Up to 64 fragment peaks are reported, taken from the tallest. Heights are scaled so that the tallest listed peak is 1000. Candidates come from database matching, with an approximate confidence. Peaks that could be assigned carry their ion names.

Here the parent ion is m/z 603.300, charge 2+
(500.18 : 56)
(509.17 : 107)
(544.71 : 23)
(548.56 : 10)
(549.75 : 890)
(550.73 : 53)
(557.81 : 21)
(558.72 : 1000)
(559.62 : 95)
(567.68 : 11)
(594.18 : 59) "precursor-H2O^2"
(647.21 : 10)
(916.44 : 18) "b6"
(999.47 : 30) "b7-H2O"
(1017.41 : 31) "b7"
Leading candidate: [TMT6plex]-EEAPMETVA
Probability correct: 90%
PTMs: a TMT 6/10/11-plex tag on the N-terminus
Elemental formula: C48[13C]4H85N10[15N]O19S
Monoisotopic mass: 1204.5848 Da
Share of listed intensity explained: 6%
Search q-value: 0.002
Residues whose order the peaks leave open: E1-E6, V8-A9

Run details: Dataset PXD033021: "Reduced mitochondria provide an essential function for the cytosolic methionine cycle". Derived from Paratrimastix pyriformis. Sample details: material: cells; tmt channels: differential centrifugation subcellular fractions (LOPIT). For digestion, trypsin was used. MS/MS on Orbitrap Fusion, fragmentation by CID. Low-resolution MS/MS; allow 0.5 m/z on fragment masses.